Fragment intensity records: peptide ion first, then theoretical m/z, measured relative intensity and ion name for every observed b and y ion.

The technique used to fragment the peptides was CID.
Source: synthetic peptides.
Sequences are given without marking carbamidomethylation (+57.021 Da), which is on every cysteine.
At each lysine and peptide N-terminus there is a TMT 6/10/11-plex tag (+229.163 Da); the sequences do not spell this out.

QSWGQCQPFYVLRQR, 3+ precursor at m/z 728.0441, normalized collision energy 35
mz 230.14 | h 22 | ann y3(2+)
mz 286.68 | h 8 | ann y4(2+)
mz 303.18 | h 8 | ann y2
mz 358.23 | h 19 | ann b1
mz 417.75 | h 8 | ann y6(2+)
mz 445.26 | h 22 | ann b2
mz 459.28 | h 3 | ann y3
mz 491.29 | h 3 | ann y7(2+)
mz 539.81 | h 28 | ann y8(2+)
mz 572.36 | h 8 | ann y4
mz 603.84 | h 22 | ann y9(2+)
mz 631.34 | h 42 | ann b3
mz 671.43 | h 14 | ann y5
mz 683.86 | h 33 | ann y10(2+)
mz 688.36 | h 28 | ann b4
mz 747.89 | h 8 | ann y11(2+)
mz 776.40 | h 36 | ann y12(2+)
mz 816.42 | h 64 | ann b5
mz 834.49 | h 11 | ann y6
mz 869.44 | h 42 | ann y13(2+)
mz 912.95 | h 100 | ann y14(2+)
mz 940.48 | h 36 | ann b13(2+)
mz 976.45 | h 50 | ann b6
mz 981.56 | h 6 | ann y7
mz 1004.51 | h 86 | ann b14(2+)
mz 1078.62 | h 19 | ann y8
mz 1104.51 | h 39 | ann b7

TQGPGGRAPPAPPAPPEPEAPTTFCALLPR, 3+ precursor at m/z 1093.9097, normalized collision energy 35
mz 331.22 | h 2 | ann b1
mz 442.25 | h 4 | ann b7(2+)
mz 459.28 | h 6 | ann b2
mz 477.77 | h 3 | ann b8(2+)
mz 498.34 | h 1 | ann y4
mz 516.30 | h 5 | ann b3
mz 526.30 | h 2 | ann b9(2+)
mz 569.38 | h 3 | ann y5
mz 574.82 | h 4 | ann b10(2+)
mz 610.34 | h 16 | ann b11(2+)
mz 623.83 | h 2 | ann y11(2+)
mz 658.87 | h 16 | ann b12(2+)
mz 670.37 | h 2 | ann b5
mz 688.36 | h 2 | ann y12(2+)
mz 707.39 | h 12 | ann b13(2+)
mz 727.39 | h 3 | ann b6
mz 729.41 | h 17 | ann y6
mz 736.88 | h 5 | ann y13(2+)
mz 742.91 | h 42 | ann b14(2+)
mz 791.44 | h 14 | ann b15(2+)
mz 801.40 | h 1 | ann y14(2+)
mz 839.96 | h 2 | ann b16(2+)
mz 849.93 | h 4 | ann y15(2+)
mz 876.48 | h 8 | ann y7
mz 883.49 | h 8 | ann b7
mz 898.46 | h 100 | ann y16(2+)
mz 904.49 | h 48 | ann b17(2+)
mz 933.97 | h 3 | ann y17(2+)
mz 953.01 | h 3 | ann b18(2+)
mz 954.53 | h 12 | ann b8
mz 977.52 | h 5 | ann y8
mz 982.50 | h 3 | ann y18(2+)
mz 1017.53 | h 28 | ann b19(2+)
mz 1031.03 | h 100 | ann y19(2+)
mz 1051.58 | h 11 | ann b9
mz 1053.05 | h 22 | ann b20(2+)
mz 1066.55 | h 14 | ann y20(2+)
mz 1078.57 | h 7 | ann y9
mz 1115.07 | h 1 | ann y21(2+)
mz 1148.64 | h 2 | ann b10
mz 1152.10 | h 3 | ann b22(2+)
mz 1163.60 | h 14 | ann y22(2+)
mz 1175.62 | h 29 | ann y10
mz 1199.12 | h 2 | ann y23(2+)
mz 1202.63 | h 11 | ann b23(2+)
mz 1219.67 | h 46 | ann b11
mz 1246.66 | h 23 | ann y11
mz 1276.16 | h 2 | ann b24(2+)
mz 1277.17 | h 3 | ann y24(2+)
mz 1305.68 | h 5 | ann y25(2+)
mz 1316.73 | h 3 | ann b12
mz 1334.19 | h 6 | ann y26(2+)
mz 1356.18 | h 5 | ann b25(2+)
mz 1375.70 | h 3 | ann y12
mz 1382.72 | h 26 | ann y27(2+)
mz 1391.69 | h 9 | ann b26(2+)
mz 1411.23 | h 38 | ann y28(2+)
mz 1413.78 | h 1 | ann b13
mz 1448.24 | h 11 | ann b27(2+)
mz 1472.76 | h 71 | ann y13
mz 1475.26 | h 10 | ann y29(2+)
mz 1484.82 | h 76 | ann b14
mz 1504.78 | h 15 | ann b28(2+)
mz 1553.31 | h 5 | ann b29(2+)
mz 1601.80 | h 5 | ann y14
mz 1698.85 | h 18 | ann y15
mz 1795.90 | h 28 | ann y16
mz 1807.97 | h 5 | ann b17
mz 1866.94 | h 3 | ann y17
mz 1963.99 | h 6 | ann y18

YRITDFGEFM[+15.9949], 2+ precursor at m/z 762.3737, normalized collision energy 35
mz 313.12 | h 15 | ann y2
mz 393.23 | h 3 | ann b1
mz 439.75 | h 71 | ann b5(2+)
mz 499.19 | h 4 | ann y4
mz 513.28 | h 7 | ann b6(2+)
mz 541.80 | h 7 | ann b7(2+)
mz 549.33 | h 5 | ann b2
mz 606.32 | h 89 | ann b8(2+)
mz 646.25 | h 37 | ann y5
mz 662.42 | h 4 | ann b3
mz 679.85 | h 100 | ann b9(2+)
mz 862.33 | h 3 | ann y7
mz 878.49 | h 88 | ann b5
mz 975.41 | h 1 | ann y8
mz 1025.56 | h 8 | ann b6
mz 1082.58 | h 6 | ann b7
mz 1131.51 | h 2 | ann y9
mz 1211.63 | h 25 | ann b8
mz 1358.69 | h 11 | ann b9

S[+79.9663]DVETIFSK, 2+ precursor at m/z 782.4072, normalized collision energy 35
mz 376.28 | h 37 | ann y1
mz 397.17 | h 16 | ann b1
mz 412.76 | h 4 | ann y5(2+)
mz 463.31 | h 34 | ann y2
mz 477.28 | h 3 | ann y6(2+)
mz 512.20 | h 55 | ann b2
mz 584.33 | h 8 | ann y8(2+)
mz 610.38 | h 97 | ann y3
mz 611.26 | h 54 | ann b3
mz 723.46 | h 45 | ann y4
mz 740.31 | h 50 | ann b4
mz 824.51 | h 70 | ann y5
mz 841.35 | h 4 | ann b5
mz 953.55 | h 59 | ann y6
mz 954.44 | h 25 | ann b6
mz 1052.62 | h 100 | ann y7
mz 1101.51 | h 17 | ann b7
mz 1167.65 | h 41 | ann y8
mz 1188.54 | h 6 | ann b8

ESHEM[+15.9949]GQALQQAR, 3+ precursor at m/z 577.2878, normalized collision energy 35
mz 175.12 | h 5 | ann y1
mz 246.16 | h 7 | ann y2
mz 292.16 | h 20 | ann b3(2+)
mz 356.68 | h 56 | ann b4(2+)
mz 359.21 | h 17 | ann b1
mz 374.21 | h 24 | ann y3
mz 430.19 | h 68 | ann b5(2+)
mz 436.24 | h 5 | ann y8(2+)
mz 446.24 | h 15 | ann b2
mz 458.71 | h 27 | ann b6(2+)
mz 502.27 | h 59 | ann y4
mz 509.76 | h 12 | ann y9(2+)
mz 522.73 | h 100 | ann b7(2+)
mz 558.25 | h 93 | ann b8(2+)
mz 583.30 | h 37 | ann b3
mz 614.80 | h 17 | ann b9(2+)
mz 615.36 | h 68 | ann y5
mz 642.81 | h 5 | ann y11(2+)
mz 678.82 | h 12 | ann b10(2+)
mz 686.39 | h 100 | ann y6
mz 712.35 | h 27 | ann b4
mz 742.85 | h 17 | ann b11(2+)
mz 778.37 | h 7 | ann b12(2+)
mz 814.45 | h 15 | ann y7
mz 859.38 | h 2 | ann b5
mz 871.47 | h 51 | ann y8
mz 916.40 | h 5 | ann b6
mz 1018.51 | h 10 | ann y9

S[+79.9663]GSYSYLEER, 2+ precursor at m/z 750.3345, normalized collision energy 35
mz 304.16 | h 87 | ann y2
mz 355.18 | h 8 | ann y5(2+)
mz 397.17 | h 32 | ann b1
mz 433.20 | h 19 | ann y3
mz 454.19 | h 3 | ann b2
mz 480.23 | h 11 | ann y7(2+)
mz 523.74 | h 26 | ann y8(2+)
mz 541.22 | h 17 | ann b3
mz 546.29 | h 34 | ann y4
mz 552.25 | h 2 | ann y9(2+)
mz 704.29 | h 16 | ann b4
mz 709.35 | h 89 | ann y5
mz 791.32 | h 7 | ann b5
mz 796.38 | h 44 | ann y6
mz 954.38 | h 8 | ann b6
mz 959.45 | h 42 | ann y7
mz 1046.48 | h 19 | ann y8
mz 1067.46 | h 32 | ann b7
mz 1103.50 | h 100 | ann y9
mz 1196.51 | h 70 | ann b8
mz 1325.55 | h 40 | ann b9

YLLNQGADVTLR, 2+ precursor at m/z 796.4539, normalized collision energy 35
mz 288.20 | h 2 | ann y2
mz 366.21 | h 1 | ann y7(2+)
mz 389.25 | h 5 | ann y3
mz 393.23 | h 35 | ann b1
mz 488.32 | h 100 | ann y4
mz 506.32 | h 43 | ann b2
mz 600.34 | h 2 | ann y11(2+)
mz 603.35 | h 6 | ann y5
mz 619.40 | h 39 | ann b3
mz 674.38 | h 5 | ann y6
mz 731.40 | h 26 | ann y7
mz 733.44 | h 23 | ann b4
mz 859.46 | h 8 | ann y8
mz 861.50 | h 18 | ann b5
mz 918.52 | h 8 | ann b6
mz 973.51 | h 46 | ann y9
mz 989.56 | h 14 | ann b7
mz 1086.59 | h 41 | ann y10
mz 1104.59 | h 98 | ann b8
mz 1199.67 | h 41 | ann y11
mz 1203.66 | h 16 | ann b9
mz 1304.70 | h 6 | ann b10
mz 1417.79 | h 8 | ann b11

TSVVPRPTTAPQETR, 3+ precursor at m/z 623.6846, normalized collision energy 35
mz 276.17 | h 52 | ann y2
mz 331.22 | h 4 | ann b1
mz 418.25 | h 4 | ann b2
mz 435.27 | h 40 | ann b6(2+)
mz 500.76 | h 4 | ann y9(2+)
mz 517.32 | h 17 | ann b3
mz 533.27 | h 1 | ann y4
mz 578.81 | h 1 | ann y10(2+)
mz 584.85 | h 4 | ann b9(2+)
mz 616.39 | h 19 | ann b4
mz 630.32 | h 7 | ann y5
mz 668.89 | h 4 | ann b11(2+)
mz 676.87 | h 5 | ann y12(2+)
mz 701.36 | h 5 | ann y6
mz 726.40 | h 4 | ann y13(2+)
mz 732.92 | h 19 | ann b12(2+)
mz 769.92 | h 16 | ann y14(2+)
mz 797.44 | h 100 | ann b13(2+)
mz 802.41 | h 4 | ann y7
mz 847.97 | h 20 | ann b14(2+)
mz 903.45 | h 1 | ann y8
mz 1000.51 | h 30 | ann y9
mz 1239.73 | h 1 | ann b10

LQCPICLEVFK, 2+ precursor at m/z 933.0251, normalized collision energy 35
mz 343.25 | h 26 | ann b1
mz 376.28 | h 29 | ann y1
mz 471.31 | h 40 | ann b2
mz 523.34 | h 40 | ann y2
mz 622.41 | h 36 | ann y3
mz 631.34 | h 53 | ann b3
mz 697.87 | h 3 | ann y9(2+)
mz 728.40 | h 6 | ann b4
mz 751.46 | h 24 | ann y4
mz 761.90 | h 1 | ann y10(2+)
mz 841.48 | h 26 | ann b5
mz 864.54 | h 22 | ann y5
mz 1001.51 | h 18 | ann b6
mz 1024.57 | h 36 | ann y6
mz 1114.60 | h 12 | ann b7
mz 1137.65 | h 6 | ann y7
mz 1234.71 | h 100 | ann y8
mz 1243.64 | h 37 | ann b8
mz 1342.71 | h 33 | ann b9
mz 1394.74 | h 36 | ann y9
mz 1489.77 | h 19 | ann b10
mz 1522.80 | h 19 | ann y10